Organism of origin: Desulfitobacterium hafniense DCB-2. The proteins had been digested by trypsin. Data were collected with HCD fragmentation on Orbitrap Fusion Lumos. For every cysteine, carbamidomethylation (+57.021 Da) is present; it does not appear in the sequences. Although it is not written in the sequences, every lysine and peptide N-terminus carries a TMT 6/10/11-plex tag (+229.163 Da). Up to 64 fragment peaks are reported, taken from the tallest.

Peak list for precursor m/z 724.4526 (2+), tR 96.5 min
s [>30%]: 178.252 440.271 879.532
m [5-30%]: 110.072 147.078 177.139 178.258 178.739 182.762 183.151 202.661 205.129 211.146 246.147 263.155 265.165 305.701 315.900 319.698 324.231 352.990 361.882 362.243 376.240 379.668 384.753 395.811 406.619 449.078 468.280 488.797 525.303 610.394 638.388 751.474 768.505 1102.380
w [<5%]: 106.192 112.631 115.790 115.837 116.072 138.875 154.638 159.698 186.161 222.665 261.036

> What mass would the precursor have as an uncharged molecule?
1446.891 Da, obtained as 2 × (m/z − 1.00728).

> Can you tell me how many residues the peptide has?
Peptide length = 11 residues.

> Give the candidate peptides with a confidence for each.
THGLLQPILVQ
ID confidence: 0.99
Competing matches: nothing close

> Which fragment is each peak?
y1	147.078
y2	246.147
b2	468.280
b3	525.303
b4	638.388
b5	751.474
b5(2+)	376.240
b6	879.532
b6(2+)	440.271
b7(2+)	488.797
a4	610.394
int PI-28	183.151
int PI	211.146
int PIL	324.231
immonium H	110.072

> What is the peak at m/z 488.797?
Peak m/z 488.797 -> b7(2+): the first 7 residues (THGLLQP), charge 2+.